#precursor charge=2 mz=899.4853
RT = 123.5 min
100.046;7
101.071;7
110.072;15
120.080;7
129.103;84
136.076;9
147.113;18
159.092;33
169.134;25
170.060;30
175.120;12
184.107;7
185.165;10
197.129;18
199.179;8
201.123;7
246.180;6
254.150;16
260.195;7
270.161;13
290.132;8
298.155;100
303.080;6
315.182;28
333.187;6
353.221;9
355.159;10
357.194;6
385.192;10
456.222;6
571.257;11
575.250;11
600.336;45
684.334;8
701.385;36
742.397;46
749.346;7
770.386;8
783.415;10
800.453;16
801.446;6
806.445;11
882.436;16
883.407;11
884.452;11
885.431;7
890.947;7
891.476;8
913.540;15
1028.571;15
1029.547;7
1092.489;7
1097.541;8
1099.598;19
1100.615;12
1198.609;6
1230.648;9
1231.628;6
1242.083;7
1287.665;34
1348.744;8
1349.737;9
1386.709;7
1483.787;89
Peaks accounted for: 147.113 y_1, 246.180 y_2, 600.336 y_5, 701.385 y_6, 800.453 y_7, 913.540 y_8, 1028.571 y_9, 1099.598 y_10, 1230.648 y_11, 1287.665 y_12, 1483.787 y_14, 742.397 y_14 2+, 806.445 y_15 2+, 315.182 b_2, 885.431 b_8, 129.103 y_1-H2O, 298.155 b_2-NH3, 169.134 PV-CO internal, 197.129 PV internal, 201.123 VT internal, 254.150 PVG internal, 355.159 PEQ internal, 385.192 PVGM internal, 571.257 PVGMAD internal, 101.071 imm(Q), 159.092 imm(W)
Interpretation: WKPVGMADLVTPEQVK
Posterior probability: 0.99
Mods: none
Chemical formula: C82H132N20O23S
Precursor mass error: +3.6 ppm
Share of listed intensity explained: 67%
Source protein: Auxilin (DNAJC6, O75061)
Position in protein: 851-866
Taxon: Homo sapiens
Neutral mass: 1796.956 Da

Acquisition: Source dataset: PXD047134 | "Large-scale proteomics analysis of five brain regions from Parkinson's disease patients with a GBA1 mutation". Sample species: Homo sapiens. Sample details: material: brain tissue; clinical group: idiopathic Parkinson's disease. The proteins underwent trypsin digestion. Mass spectrometer: Q Exactive HF. Fragmentation method: HCD.